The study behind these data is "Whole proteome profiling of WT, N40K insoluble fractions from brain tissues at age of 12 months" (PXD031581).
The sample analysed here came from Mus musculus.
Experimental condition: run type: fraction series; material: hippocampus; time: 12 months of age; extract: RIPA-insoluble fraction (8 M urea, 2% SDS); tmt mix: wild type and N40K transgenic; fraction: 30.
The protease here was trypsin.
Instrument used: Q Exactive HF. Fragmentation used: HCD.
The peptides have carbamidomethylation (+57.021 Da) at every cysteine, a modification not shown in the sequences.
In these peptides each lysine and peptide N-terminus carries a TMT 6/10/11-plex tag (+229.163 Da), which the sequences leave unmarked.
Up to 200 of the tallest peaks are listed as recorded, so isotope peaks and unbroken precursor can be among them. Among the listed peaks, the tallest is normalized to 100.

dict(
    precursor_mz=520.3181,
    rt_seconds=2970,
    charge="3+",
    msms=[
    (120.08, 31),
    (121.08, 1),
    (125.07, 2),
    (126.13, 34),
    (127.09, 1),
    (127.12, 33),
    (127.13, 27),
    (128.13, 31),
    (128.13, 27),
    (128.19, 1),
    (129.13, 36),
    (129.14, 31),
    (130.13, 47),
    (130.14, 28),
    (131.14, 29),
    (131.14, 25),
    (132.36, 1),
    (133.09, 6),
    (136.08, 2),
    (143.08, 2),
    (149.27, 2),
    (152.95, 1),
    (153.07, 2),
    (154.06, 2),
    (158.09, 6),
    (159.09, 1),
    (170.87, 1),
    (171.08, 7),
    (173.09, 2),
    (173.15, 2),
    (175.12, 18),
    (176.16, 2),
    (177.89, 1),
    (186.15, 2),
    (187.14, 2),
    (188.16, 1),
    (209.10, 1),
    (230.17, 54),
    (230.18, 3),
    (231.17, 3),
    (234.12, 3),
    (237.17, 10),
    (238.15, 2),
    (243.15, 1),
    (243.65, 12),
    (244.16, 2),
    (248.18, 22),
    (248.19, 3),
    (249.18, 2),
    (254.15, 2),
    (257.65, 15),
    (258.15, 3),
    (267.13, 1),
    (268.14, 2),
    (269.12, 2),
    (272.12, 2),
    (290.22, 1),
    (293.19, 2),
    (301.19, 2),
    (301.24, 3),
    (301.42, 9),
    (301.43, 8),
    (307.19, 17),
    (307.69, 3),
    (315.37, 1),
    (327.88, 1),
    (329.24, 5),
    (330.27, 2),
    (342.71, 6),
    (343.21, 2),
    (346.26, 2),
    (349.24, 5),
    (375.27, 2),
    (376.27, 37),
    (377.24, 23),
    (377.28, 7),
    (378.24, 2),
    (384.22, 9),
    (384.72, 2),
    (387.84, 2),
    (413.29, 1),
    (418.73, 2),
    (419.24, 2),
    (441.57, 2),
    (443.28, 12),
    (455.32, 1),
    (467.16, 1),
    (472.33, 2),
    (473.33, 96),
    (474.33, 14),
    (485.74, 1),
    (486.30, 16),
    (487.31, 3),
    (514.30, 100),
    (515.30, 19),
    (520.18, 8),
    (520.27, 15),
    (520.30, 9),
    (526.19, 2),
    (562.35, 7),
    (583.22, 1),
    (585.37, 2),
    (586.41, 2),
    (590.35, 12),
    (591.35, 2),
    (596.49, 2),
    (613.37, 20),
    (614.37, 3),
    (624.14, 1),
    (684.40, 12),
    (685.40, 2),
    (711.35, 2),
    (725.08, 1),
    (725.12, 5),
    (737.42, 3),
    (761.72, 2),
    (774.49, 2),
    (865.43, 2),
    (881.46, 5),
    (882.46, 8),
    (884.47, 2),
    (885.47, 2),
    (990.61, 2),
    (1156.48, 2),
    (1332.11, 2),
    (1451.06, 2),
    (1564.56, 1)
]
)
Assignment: FHVATSTLPK [0.99]
Formula: C67[13C]8H121N15[15N]2O18 | Theoretical neutral mass: 1557.9285 Da | Precursor error: +2.6 ppm | Explained intensity: 75% | Bonds covered: 8 of 9 | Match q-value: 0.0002
Fragment annotation: [(120.08, "immonium F"), (121.08, "immonium F iso1"), (126.13, "reporter ion"), (127.12, "reporter ion"), (127.13, "reporter ion"), (128.13, "reporter ion"), (128.13, "reporter ion"), (129.13, "reporter ion"), (129.14, "reporter ion"), (130.13, "reporter ion"), (130.14, "reporter ion"), (131.14, "reporter ion"), (131.14, "reporter ion"), (173.09, "int(AT)"), (230.17, "intact tag"), (231.17, "intact tag iso1"), (237.17, "y2++"), (257.65, "b2++"), (258.15, "b2++ iso1"), (307.19, "b3++"), (307.69, "b3++ iso1"), (342.71, "b4++"), (343.21, "b4++ iso1"), (349.24, "a1"), (376.27, "y1"), (377.24, "b1"), (377.28, "y1 iso1"), (378.24, "b1 iso1"), (384.22, "b5-H2O++"), (384.72, "b5-H2O++ iso1"), (455.32, "y2-H2O"), (473.33, "y2"), (474.33, "y2 iso1"), (486.30, "a2"), (487.31, "a2 iso1"), (514.30, "b2"), (515.30, "b2 iso1"), (585.37, "a3"), (586.41, "y3"), (613.37, "b3"), (614.37, "b3 iso1"), (684.40, "b4"), (685.40, "b4 iso1"), (774.49, "y5")]